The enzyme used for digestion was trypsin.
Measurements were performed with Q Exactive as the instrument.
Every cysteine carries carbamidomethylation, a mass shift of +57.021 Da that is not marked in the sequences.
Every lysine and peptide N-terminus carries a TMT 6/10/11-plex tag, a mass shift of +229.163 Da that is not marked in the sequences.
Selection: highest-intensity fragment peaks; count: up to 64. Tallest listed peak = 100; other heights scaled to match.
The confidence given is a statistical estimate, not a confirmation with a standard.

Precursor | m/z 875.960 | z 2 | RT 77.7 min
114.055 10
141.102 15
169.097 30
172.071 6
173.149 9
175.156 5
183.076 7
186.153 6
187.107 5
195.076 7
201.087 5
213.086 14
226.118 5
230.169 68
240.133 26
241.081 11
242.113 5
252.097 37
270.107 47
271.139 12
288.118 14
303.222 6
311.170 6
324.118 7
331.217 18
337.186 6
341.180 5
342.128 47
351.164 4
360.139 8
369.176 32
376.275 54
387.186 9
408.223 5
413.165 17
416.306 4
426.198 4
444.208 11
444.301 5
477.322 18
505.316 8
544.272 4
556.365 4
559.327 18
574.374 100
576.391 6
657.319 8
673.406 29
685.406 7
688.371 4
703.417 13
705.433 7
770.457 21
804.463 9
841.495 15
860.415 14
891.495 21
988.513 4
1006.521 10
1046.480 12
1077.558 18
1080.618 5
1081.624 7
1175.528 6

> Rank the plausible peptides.
TIDEGDADEVTK (99%)

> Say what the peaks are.
230.169 intact tag | 303.222 a1 | 331.217 b1 | 376.275 y1 | 416.306 a2 | 444.301 b2 | 477.322 y2 | 559.327 b3 | 576.391 y3 | 688.371 b4 | 705.433 y4 | 860.415 b6 | 891.495 y6 | 988.513 y7-18 | 1006.521 y7 | 1046.480 b8 | 1175.528 b9

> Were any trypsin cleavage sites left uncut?
No missed sites.